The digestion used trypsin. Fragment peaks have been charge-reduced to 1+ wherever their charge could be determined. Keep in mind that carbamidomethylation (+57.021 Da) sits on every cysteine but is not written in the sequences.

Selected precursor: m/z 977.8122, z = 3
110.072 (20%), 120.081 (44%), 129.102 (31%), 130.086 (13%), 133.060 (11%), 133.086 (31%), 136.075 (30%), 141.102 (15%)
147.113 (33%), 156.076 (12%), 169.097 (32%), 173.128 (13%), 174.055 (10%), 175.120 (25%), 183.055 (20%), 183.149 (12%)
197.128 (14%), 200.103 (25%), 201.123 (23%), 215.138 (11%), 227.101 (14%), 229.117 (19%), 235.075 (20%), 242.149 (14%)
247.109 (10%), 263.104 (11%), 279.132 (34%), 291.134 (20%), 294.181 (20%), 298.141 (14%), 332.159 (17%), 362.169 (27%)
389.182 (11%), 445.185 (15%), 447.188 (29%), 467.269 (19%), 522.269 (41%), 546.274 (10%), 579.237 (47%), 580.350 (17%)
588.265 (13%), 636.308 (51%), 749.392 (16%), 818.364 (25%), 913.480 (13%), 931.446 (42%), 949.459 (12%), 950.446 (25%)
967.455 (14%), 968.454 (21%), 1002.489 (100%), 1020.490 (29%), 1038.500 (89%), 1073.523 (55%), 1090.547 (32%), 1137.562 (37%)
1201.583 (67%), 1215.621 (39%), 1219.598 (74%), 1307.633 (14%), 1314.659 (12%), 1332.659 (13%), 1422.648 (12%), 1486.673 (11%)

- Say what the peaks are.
  m/z 147.113: y1
m/z 294.181: y2
m/z 522.269: y5
m/z 636.308: y6
m/z 749.392: y7
m/z 967.455: y8
m/z 1038.500: y9
m/z 1137.562: y10
m/z 1486.673: y13
m/z 227.101: b2
m/z 949.459: b8
m/z 1020.490: b9
m/z 546.274: b10++
m/z 1219.598: b11
m/z 1332.659: b12
m/z 129.102: y1-H2O
m/z 130.086: y1-NH3
m/z 950.446: y8-NH3
m/z 1307.633: y12-CH4SO
m/z 818.364: b7-H2O
m/z 931.446: b8-H2O
m/z 1002.489: b9-H2O
m/z 1073.523: b10-H2O
m/z 1201.583: b11-H2O
m/z 1314.659: b12-H2O
m/z 197.128: IT-H2O internal
m/z 200.103: AQ internal
m/z 201.123: LD-CO internal
m/z 215.138: IT internal
m/z 229.117: LD internal
m/z 235.075: SM[+15.9949] internal
m/z 242.149: QI internal
m/z 247.109: M[+15.9949]V internal
m/z 332.159: W[+31.9898]L internal
m/z 389.182: VAW[+31.9898] internal
m/z 110.072: H immonium
m/z 120.081: F immonium

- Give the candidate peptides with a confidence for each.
  - EPEITHELAAQILDSM[+15.9949]VAW[+31.9898]LNGGNFK (90%)

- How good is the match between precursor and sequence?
  The calculated m/z comes out at 977.8113, for an error of +0.9 ppm.

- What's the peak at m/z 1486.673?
  The ion y13 gives the peak at m/z 1486.673; it corresponds to the last 13 residues (DSMVAWLNGGNFK), charge 1+.

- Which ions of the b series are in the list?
  b2, b8, b9, b10, b11 and b12.

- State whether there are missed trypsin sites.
  No missed cleavages.